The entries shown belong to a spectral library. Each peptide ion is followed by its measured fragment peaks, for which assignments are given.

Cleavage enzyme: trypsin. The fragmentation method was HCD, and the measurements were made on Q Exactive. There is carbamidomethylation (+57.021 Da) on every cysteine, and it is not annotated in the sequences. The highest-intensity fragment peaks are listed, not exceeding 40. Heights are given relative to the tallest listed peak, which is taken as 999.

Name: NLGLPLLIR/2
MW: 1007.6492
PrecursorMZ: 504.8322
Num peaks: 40
70.066 99 P immonium
72.082 109
84.045 21
86.097 501 L/I immonium
86.837 45
87.056 41 a1
88.040 169
102.056 25
120.081 46
136.076 36
141.103 22
155.118 83
175.119 116 y1
183.113 140
185.165 75
200.139 955 a2
211.108 32 b2-NH3
213.160 22
228.134 669 b2
261.123 126
268.129 36 b3-NH3
285.156 525 b3
288.202 26 y2
289.119 29
306.216 111 y5++
346.185 21
353.217 21
370.245 29 a4
398.240 40 b4
401.285 23 y3
452.804 38
514.369 26 y4
594.400 26 y5-NH3
602.303 26
611.424 999 y5
701.374 45
719.384 38
724.510 84 y6
781.529 933 y7
904.597 118
Confidence in the match: confident

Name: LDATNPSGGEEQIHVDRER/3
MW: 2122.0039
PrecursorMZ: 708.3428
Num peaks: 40
147.113 35
175.119 66 y1
183.113 41
201.124 35 a2
229.118 134 b2
267.149 37
300.156 83 b3
325.150 66
383.194 37 b4-H2O
396.225 61
424.220 42
460.263 40 y3
468.749 40
480.258 443
497.236 38 b5-H2O
501.278 179
536.931 57
564.777 32
621.317 57
627.347 44
664.357 31
687.044 265
690.349 98
702.365 32
702.701 66
712.847 67 y12++
756.365 117
795.883 37 y14-H2O++
796.381 68 y14-NH3++
801.484 94
802.478 102
804.890 999 y14++
861.912 239 y15++
912.437 139 y16++
915.459 95
947.955 100 y17++
948.467 146
998.024 44
1005.475 57 y18++
1269.628 32
Confidence in the match: confident

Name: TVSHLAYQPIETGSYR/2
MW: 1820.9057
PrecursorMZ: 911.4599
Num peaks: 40
173.128 70 a2
175.119 112 y1
225.099 126 internal-SH
251.150 65 internal-HL
256.166 62
338.182 148 y2
397.219 124 a4
407.203 128 b4-H2O
409.219 88 internal-SHLA
425.214 363 b4
510.305 181 a5
520.289 99 b5-H2O
538.299 531 b5
583.283 136 y5
591.326 112 b6-H2O
609.336 404 b6
700.347 64
712.322 76 y6
737.872 91
746.880 75
754.389 68 b7-H2O
767.887 225 y13++
770.404 64
772.398 207 b7
789.421 61
811.402 305 y14++
858.429 58
900.456 350 b8
902.460 154 precursor-H2O++
922.462 944 y8
1033.505 86 y9-NH3
1050.523 388 y9
1080.484 162
1179.547 71
1213.585 635 y10
1269.577 98
1284.622 999 y11
1309.601 75
1397.706 382 b13
1494.674 69
Confidence in the match: confident